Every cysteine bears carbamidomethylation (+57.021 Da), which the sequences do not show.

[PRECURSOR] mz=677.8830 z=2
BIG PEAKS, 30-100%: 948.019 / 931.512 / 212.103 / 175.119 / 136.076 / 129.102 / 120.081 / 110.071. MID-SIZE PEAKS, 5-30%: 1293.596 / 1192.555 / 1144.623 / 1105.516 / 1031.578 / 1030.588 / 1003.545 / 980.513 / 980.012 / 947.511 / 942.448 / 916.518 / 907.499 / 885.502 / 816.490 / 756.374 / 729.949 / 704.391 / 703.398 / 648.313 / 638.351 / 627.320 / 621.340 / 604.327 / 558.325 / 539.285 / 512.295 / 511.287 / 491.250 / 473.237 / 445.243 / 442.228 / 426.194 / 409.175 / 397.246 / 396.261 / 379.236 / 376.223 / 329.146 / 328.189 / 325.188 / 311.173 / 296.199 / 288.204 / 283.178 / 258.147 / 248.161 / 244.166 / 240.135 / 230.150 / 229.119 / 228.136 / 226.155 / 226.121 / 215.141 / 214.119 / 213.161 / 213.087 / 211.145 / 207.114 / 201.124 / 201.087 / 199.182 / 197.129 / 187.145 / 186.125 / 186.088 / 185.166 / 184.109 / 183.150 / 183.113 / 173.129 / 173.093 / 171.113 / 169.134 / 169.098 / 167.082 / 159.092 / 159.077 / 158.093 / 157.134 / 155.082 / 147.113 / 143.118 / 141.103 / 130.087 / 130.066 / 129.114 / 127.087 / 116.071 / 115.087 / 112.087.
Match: LPNVDLVLS[Formyl]QTK
Confidence: 90%
Modifications: formylation on S9; Formula: C60H103N15O20; Precursor error: +0.8 ppm; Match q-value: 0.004; Protein match: Laminin subunit beta-3 (LAMB3, Q13751)
Fragment assignments: 129.10 = y1-H2O | 931.51 = y8 | 1144.62 = y10 | 147.11 = y1 | 183.15 = a2 | 703.40 = y6 | 1030.59 = y9 | 816.49 = y7 | 604.33 = y5 | 621.34 = y11 2+ | 248.16 = y2 | 211.15 = b2 | 130.09 = y1-NH3 | 311.17 = PNV internal | 325.19 = b3 | 539.29 = b5 | 638.35 = PNVDLV internal | 230.15 = y2-H2O | 491.25 = y4 | 473.24 = y4-H2O | 329.15 = NVD internal | 442.23 = NVDL internal | 328.19 = VDL internal | 511.29 = a5 | 376.22 = y3

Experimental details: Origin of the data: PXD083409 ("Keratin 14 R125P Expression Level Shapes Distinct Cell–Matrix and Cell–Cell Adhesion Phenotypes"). Organism(s): Homo sapiens. Digestion enzyme: trypsin. Tandem mass spectra were obtained on Q Exactive HF.